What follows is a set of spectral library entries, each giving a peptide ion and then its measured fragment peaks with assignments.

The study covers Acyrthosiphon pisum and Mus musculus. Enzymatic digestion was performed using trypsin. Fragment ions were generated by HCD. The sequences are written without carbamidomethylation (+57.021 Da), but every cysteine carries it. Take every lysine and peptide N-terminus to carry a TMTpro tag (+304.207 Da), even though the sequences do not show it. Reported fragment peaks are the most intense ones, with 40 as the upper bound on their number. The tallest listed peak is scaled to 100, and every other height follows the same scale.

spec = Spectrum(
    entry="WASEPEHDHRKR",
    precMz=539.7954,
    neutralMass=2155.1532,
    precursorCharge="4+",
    mz=[110.071,120.081,159.092,175.119,178.053,203.121,210.025,212.021,230.170,246.157,300.865,305.215,384.894,388.288,442.281,450.794,451.320,454.256,460.259,479.188,491.294,535.543,548.373,562.331,576.838,612.826,631.354,649.363,660.310,662.015,667.687,668.020,681.373,689.885,750.411,778.406,797.922,824.931,833.441,923.471],
    intensity=[71.3,22.2,22.8,40.8,27.6,16.8,38.7,29.7,17.8,24.3,48.0,26.8,17.1,19.9,22.2,90.9,18.4,17.7,43.7,17.3,47.0,19.5,57.2,53.1,28.1,20.6,35.6,48.5,20.6,19.8,37.0,57.2,42.8,100.0,17.1,63.4,22.4,19.7,52.1,20.6],
    annotation=["H immonium","","W immonium","y1+","","","","","","","y4+++","whole tag","y6+++","","y4-NH3++","y4++","","","y8+++","internal PEHD","b1+","parent-NH3++++","","b2+","y6++","","b3-H2O+","b3+","","","","","y8-NH3++","y8++","a4+","b4+","y10++","y11-NH3++","y11++",""]
)
Match probability: 99%

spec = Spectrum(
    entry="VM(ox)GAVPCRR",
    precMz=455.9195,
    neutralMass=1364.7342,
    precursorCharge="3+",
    mz=[110.071,112.087,120.081,136.076,143.118,171.113,175.119,178.053,230.170,276.163,286.142,294.655,305.215,321.172,376.288,388.288,404.283,408.219,421.209,434.586,451.320,497.294,513.314,544.284,544.341,565.304,570.808,571.277,572.814,573.316,573.816,588.304,605.815,608.340,615.378,641.337,679.378,798.404,881.442,898.467],
    intensity=[38.6,9.3,8.7,7.5,10.5,7.9,43.8,7.6,7.3,12.4,9.4,15.9,14.6,17.6,27.0,10.0,13.3,8.0,8.2,100.0,12.2,9.6,7.2,16.8,17.4,7.4,10.5,39.6,11.6,42.7,60.9,20.2,8.8,18.4,27.8,30.0,11.5,7.6,19.9,9.2],
    annotation=["","R-NH3 immonium","","","","","y1+","","","","y4-NH3++","y4++","whole tag","","a1+","","b1+","y7++","","parent-CH4SO+++","","","","","b3-CH4SO+","","","y4-NH3+","","","","y4+","","b3+","b4-CH4SO+","","b4+","y7-NH3+","","y8-CH4SO+"]
)
Match probability: 99%